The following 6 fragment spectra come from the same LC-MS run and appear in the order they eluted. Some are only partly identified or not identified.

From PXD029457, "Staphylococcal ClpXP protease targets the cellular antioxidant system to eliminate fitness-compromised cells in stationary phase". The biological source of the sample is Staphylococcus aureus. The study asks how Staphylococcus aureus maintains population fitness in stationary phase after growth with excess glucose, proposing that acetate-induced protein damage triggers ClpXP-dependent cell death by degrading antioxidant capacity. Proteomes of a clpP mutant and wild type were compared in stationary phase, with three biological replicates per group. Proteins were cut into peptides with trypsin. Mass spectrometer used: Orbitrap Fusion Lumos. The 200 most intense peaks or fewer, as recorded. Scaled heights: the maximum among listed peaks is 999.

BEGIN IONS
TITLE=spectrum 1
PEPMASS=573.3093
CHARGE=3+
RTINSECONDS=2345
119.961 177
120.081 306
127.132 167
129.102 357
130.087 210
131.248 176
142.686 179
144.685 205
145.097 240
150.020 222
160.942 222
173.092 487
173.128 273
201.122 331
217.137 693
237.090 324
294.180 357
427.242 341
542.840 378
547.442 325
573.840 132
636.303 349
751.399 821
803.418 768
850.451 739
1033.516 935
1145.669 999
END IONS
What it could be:
1. TAVAHSSITVNETIFK (90%)
PTMs: none; Elemental formula: C76H124N20O25; Protein: Cyclic pyranopterin monophosphate synthase (moaC, P65394)
Peaks accounted for:
- 294.180: y2
- 751.399: y6
- 850.451: y7
- 173.092: b2
- 129.102: y1-H2O
- 130.087: y1-NH3
- 636.303: b7-H2O
- 145.097: a2
- 120.081: F immonium

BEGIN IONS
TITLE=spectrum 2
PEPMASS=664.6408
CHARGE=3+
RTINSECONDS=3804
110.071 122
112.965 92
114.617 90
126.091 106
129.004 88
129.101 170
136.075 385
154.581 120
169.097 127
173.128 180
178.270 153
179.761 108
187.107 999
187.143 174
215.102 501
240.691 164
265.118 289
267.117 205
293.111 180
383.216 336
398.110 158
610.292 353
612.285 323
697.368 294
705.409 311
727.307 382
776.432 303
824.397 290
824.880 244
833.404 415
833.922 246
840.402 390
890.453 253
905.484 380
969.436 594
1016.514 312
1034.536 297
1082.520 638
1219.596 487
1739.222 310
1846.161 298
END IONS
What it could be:
1. YEYDLEYGTNVLTM(ox)HK (60%)
Peaks accounted for:
- 1016.514: y9
- 293.111: b2
- 129.101: y1-H2O
- 265.118: a2
- 110.071: H immonium
- 136.075: Y immonium

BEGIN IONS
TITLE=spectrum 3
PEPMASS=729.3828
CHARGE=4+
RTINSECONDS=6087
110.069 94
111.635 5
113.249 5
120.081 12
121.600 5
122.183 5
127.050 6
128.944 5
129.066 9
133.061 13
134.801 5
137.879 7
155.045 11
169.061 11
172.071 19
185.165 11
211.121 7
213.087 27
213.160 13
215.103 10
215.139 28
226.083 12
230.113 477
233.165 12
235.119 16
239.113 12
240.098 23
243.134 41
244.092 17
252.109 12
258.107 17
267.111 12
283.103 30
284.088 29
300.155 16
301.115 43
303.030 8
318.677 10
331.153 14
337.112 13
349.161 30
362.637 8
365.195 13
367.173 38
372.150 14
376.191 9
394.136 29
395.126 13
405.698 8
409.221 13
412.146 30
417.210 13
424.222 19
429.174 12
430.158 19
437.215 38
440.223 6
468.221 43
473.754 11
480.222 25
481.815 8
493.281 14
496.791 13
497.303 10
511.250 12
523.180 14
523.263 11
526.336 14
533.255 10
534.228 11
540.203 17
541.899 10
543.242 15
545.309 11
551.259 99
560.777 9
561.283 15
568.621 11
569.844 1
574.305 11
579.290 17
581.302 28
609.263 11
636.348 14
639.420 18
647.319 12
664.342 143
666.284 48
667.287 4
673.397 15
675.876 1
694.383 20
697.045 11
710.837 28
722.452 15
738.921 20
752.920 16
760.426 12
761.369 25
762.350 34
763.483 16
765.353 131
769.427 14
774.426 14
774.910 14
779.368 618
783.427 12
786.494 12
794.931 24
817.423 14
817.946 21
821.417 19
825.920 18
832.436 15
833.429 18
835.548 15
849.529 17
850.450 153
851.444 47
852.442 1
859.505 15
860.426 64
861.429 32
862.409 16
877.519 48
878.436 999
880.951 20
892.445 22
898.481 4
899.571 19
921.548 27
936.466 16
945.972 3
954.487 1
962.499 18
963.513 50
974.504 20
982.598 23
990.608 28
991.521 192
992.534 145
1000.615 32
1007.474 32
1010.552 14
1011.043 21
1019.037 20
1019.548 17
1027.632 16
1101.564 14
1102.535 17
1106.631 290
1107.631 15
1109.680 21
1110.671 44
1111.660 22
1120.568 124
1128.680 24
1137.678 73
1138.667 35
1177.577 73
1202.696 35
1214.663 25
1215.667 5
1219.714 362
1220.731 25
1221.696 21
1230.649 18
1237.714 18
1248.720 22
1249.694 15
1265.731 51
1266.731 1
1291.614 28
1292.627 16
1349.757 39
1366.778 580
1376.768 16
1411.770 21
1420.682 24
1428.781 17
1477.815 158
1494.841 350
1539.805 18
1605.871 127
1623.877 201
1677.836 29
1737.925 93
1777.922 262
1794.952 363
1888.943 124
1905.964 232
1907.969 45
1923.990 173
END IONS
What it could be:
1. IGMAFNQLESFKLALPYLMTAAELDK (60%)
Peaks accounted for:
- 878.436: y8
- 991.521: y9
- 774.910: y14++
- 762.350: b7
- 832.436: b15++
- 880.951: b16++
- 1923.990: b17
- 962.499: b17++
- 1019.037: b18++
- 365.195: y7-H2O++
- 860.426: y8-H2O
- 974.504: y9-NH3
- 1905.964: b17-H2O
- 120.081: F immonium
- 861.429: y8-H2O iso1

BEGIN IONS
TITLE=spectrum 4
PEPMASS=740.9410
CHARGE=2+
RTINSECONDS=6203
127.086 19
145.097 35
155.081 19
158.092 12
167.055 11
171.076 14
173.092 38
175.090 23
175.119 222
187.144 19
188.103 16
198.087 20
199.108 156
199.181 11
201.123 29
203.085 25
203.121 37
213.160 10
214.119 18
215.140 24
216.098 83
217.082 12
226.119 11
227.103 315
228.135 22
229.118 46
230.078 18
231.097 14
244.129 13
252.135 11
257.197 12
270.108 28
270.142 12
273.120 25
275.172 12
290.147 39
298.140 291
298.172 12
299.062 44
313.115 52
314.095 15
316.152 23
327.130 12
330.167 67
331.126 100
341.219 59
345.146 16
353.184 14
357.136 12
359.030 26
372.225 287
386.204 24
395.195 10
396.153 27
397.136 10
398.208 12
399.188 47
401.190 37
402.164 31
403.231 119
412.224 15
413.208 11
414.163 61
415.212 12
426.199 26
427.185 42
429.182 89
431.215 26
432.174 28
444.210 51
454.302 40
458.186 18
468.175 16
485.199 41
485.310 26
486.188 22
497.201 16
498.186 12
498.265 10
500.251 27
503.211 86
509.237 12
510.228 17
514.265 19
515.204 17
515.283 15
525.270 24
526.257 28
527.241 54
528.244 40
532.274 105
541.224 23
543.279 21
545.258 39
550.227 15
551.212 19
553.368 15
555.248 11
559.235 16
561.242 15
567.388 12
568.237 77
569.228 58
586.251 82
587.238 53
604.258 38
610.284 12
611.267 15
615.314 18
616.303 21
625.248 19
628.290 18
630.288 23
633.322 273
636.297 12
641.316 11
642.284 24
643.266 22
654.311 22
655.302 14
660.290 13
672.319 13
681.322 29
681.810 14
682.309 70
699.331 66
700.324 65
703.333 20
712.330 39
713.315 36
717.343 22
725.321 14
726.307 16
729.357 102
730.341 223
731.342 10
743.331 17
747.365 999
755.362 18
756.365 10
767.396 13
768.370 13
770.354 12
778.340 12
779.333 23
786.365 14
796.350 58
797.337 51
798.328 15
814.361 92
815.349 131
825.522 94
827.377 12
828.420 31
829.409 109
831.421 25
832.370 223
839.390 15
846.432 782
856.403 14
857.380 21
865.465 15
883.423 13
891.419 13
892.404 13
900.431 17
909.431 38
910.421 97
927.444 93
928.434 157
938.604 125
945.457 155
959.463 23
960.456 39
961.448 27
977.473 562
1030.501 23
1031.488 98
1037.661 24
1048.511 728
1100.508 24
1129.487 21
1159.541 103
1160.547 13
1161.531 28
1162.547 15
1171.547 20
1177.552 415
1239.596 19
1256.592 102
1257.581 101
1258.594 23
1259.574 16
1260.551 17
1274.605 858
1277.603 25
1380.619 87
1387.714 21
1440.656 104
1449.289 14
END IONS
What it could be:
1. QSDLVIGAVLIPGAK (90%)
PTMs: none; Elemental formula: C67H117N17O20; Protein: Alanine dehydrogenase 2 (ald2, Q931P7)
Peaks accounted for:
- 275.172: y3
- 372.225: y4
- 485.310: y5
- 825.522: y9
- 938.604: y10
- 216.098: b2
- 331.126: b3
- 444.210: b4
- 543.279: b5
- 201.123: y2-NH3
- 198.087: b2-H2O
- 313.115: b3-H2O
- 314.095: b3-NH3
- 426.199: b4-H2O
- 427.185: b4-NH3
- 525.270: b5-H2O
- 526.257: b5-NH3
- 767.396: b8-NH3
- 188.103: a2
- 515.283: a5
Probably co-isolated: ATDNTTIDIPEAMVNTELDR (3+), giving b2 173.092, y1 175.119, y2 290.147, b4 402.164, y3 403.231, b5 503.211, y4 532.274, b6 604.258, y5 633.322, b7 717.343, y6 747.365, b8 832.370, y7 846.432, b9 945.457, y8 977.473, y9 1048.511, b11 1171.547, y10 1177.552, y11 1274.605

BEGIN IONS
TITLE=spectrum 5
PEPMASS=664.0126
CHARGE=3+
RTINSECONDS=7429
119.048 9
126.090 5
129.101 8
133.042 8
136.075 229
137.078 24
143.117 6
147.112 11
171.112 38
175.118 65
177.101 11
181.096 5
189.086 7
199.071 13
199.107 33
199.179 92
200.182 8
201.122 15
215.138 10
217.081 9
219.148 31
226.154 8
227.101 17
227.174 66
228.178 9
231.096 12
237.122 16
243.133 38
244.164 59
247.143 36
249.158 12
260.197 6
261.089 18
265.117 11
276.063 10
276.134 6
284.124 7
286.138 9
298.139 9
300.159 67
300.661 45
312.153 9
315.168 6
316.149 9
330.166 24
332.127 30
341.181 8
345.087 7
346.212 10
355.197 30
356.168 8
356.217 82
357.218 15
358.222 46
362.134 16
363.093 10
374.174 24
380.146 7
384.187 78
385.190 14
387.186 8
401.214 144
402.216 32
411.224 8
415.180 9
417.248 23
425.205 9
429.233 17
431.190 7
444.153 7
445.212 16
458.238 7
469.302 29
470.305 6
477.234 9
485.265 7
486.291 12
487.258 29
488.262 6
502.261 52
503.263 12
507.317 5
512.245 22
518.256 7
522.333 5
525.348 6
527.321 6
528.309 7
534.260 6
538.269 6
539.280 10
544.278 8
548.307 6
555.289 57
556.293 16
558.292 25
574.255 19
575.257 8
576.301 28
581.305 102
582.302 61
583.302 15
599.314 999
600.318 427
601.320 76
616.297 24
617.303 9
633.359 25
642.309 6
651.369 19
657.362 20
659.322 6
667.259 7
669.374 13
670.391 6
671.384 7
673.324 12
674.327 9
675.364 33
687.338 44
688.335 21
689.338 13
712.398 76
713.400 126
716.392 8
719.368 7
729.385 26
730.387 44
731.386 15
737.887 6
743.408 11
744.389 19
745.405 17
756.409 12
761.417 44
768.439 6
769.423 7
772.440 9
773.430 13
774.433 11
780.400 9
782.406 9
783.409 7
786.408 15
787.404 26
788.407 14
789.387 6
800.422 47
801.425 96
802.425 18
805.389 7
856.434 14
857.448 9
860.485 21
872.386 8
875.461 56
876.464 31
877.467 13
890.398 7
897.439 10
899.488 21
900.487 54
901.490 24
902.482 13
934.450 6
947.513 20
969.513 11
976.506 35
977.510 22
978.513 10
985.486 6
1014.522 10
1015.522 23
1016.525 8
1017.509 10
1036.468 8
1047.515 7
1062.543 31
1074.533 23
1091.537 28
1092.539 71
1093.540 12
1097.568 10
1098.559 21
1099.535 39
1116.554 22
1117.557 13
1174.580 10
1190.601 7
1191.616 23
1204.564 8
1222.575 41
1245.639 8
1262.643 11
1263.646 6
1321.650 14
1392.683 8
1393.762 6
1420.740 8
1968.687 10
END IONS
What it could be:
1. ILELMEAVDTYIPTPER (99%)
PTMs: none; Elemental formula: C89H144N20O29S; Protein: Elongation factor Tu (tuf, P64028)
Peaks accounted for:
- 175.118: y1
- 401.214: y3
- 502.261: y4
- 599.314: y5
- 300.159: y5++
- 712.398: y6
- 875.461: y7
- 976.506: y8
- 1091.537: y9
- 1190.601: y10
- 227.174: b2
- 356.217: b3
- 469.302: b4
- 729.385: b6
- 800.422: b7
- 899.488: b8
- 1014.522: b9
- 384.187: y3-NH3
- 581.305: y5-H2O
- 857.448: y7-H2O
- 429.233: y7-H2O++
- 687.338: y12-NH3++
- 782.406: b7-H2O
- 199.179: a2
- 143.117: AV-CO internal
- 171.112: AV internal
- 181.096: PT-H2O internal
- 189.086: DT-CO internal
- 199.071: DT-H2O internal
- 199.107: PT internal
- 215.138: LE-CO internal
- 217.081: DT internal
- 227.101: PE internal
- 237.122: TY-CO internal
- 243.133: LE internal
- 261.089: ME internal
- 265.117: TY internal
- 286.138: AVD internal
- 298.139: VDT-H2O internal
- 316.149: VDT internal
- 332.127: MEA internal
- 362.134: DTY-H2O internal
- 374.174: ELM internal
- 380.146: DTY internal
- 387.186: AVDT internal
- 415.180: EAVD internal
- 425.205: PTPE internal
- 445.212: LMEA internal
- 487.258: LELM internal
- 136.075: Y immonium
- 137.078: Y immonium iso1
- 200.182: a2 iso1
- 228.178: b2 iso1
- 300.661: y5++ iso1
- 357.218: b3 iso1
- 385.190: y3-NH3 iso1
- 402.216: y3 iso1
- 470.305: b4 iso1
- 488.262: LELM internal iso1
- 503.263: y4 iso1
- 600.318: y5 iso1
- 601.320: y5 iso2
- 783.409: b7-H2O iso1
- 876.464: y7 iso1
- 877.467: y7 iso2
- 977.510: y8 iso1
- 978.513: y8 iso2

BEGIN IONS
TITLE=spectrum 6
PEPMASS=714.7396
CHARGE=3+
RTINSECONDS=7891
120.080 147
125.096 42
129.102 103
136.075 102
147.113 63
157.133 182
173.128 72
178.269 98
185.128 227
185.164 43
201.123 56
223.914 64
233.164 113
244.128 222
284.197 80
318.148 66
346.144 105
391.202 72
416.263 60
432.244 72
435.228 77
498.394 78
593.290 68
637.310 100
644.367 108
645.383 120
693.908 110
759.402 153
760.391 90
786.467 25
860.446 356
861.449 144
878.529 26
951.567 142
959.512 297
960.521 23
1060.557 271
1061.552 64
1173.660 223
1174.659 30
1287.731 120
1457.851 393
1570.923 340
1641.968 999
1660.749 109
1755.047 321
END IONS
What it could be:
1. AIVSATAEIILTVTDLDIQR (90%)
PTMs: none; Elemental formula: C94H164N24O32
Peaks accounted for:
- 416.263: y3
- 644.367: y5
- 759.402: y6
- 860.446: y7
- 959.512: y8
- 1060.557: y9
- 1173.660: y10
- 185.128: b2
- 284.197: b3
- 951.567: b10-H2O
- 157.133: a2
- 244.128: ATA internal
- 861.449: y7 iso1
- 960.521: y8 iso1
- 1061.552: y9 iso1
- 1174.659: y10 iso1